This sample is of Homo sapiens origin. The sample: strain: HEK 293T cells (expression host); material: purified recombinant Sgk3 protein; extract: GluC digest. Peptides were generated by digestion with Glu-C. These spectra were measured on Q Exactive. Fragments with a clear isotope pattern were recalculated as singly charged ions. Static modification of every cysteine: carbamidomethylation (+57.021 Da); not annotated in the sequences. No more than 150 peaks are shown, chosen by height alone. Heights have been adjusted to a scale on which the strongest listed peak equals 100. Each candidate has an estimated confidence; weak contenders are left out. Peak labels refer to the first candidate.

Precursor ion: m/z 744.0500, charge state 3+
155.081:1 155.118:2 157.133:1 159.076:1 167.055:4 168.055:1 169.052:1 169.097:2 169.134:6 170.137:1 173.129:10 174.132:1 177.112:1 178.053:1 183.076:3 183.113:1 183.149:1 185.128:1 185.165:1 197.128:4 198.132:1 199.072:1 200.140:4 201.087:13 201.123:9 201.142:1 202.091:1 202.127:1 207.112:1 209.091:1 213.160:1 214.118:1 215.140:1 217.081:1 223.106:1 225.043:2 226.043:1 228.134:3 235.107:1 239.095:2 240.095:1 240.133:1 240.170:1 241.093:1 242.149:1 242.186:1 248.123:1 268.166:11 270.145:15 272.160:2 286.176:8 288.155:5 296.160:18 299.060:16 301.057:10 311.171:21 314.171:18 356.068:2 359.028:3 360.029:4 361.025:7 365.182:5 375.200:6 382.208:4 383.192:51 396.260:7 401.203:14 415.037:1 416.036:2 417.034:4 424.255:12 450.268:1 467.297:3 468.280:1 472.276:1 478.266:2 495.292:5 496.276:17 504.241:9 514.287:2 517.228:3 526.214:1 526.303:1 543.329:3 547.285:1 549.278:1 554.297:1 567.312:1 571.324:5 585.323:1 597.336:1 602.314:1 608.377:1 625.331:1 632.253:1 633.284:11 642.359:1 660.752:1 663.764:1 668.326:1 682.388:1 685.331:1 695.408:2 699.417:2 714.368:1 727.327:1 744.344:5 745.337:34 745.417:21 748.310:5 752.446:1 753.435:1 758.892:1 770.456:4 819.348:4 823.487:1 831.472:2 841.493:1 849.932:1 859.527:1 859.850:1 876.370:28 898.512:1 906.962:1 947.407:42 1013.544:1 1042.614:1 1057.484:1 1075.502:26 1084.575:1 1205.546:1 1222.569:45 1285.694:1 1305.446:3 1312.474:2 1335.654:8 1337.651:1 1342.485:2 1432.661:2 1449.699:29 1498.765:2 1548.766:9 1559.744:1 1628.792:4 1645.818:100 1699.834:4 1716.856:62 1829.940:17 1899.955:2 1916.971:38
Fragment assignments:
1645.818,y15
1716.856,y16
383.192,b4-H2O
1222.569,y11
947.407,y9
1916.971,y18
1449.699,y13
876.370,y8
1075.502,y10
311.171,int PVN
296.160,b3-H2O
314.171,b3
496.276,b5-H2O
1829.940,y17
270.145,int SLS-H2O
401.203,b4
201.087,b2
424.255,int PVNI
268.166,int APV
633.284,y5
173.129,int SL-CO
504.241,y4
201.123,int SL
1548.766,y14
1335.654,y12
286.176,a3
375.200,y3
169.134,int PV-CO
748.310,y6
288.155,int SLS
571.324,int PVNIF
1628.792,y15-NH3
200.140,int KA
382.208,int APVN
819.348,y7
1699.834,y16-NH3
197.128,int PV
183.076,b2-H2O
228.134,int NI
699.417,int PVNIFK
169.097,int AP
1432.661,y13-NH3
514.287,b5
1899.955,y18-NH3
272.160,int SLA
585.323,b6
183.113,int SL-H2O
1057.484,y10-H2O
214.118,int VN
668.326,y12(2+)
185.128,int LA
174.132,int SL-CO 13C
157.133,int LA-CO
849.932,y16-H2O(2+)
202.127,int SL 13C
198.132,int PV 13C
201.142,int KA 13C
1205.546,y11-NH3
906.962,y17-NH3(2+)
202.091,b2 13C
567.312,b6-H2O
170.137,int PV-CO 13C
Suggested sequence: (ac)-ASLSLAPVNIFKAGADEERAE
Confidence: confident, 99%
Modifications: acetylation on the N-terminus | Elemental formula: C97H156N26O34 | Precursor error: +0.2 ppm | Share of listed intensity explained: 78% | Bonds covered: 17 of 20 | Protein's organism: Homo sapiens | Residues whose order the peaks leave open: A1-S2, R19-E21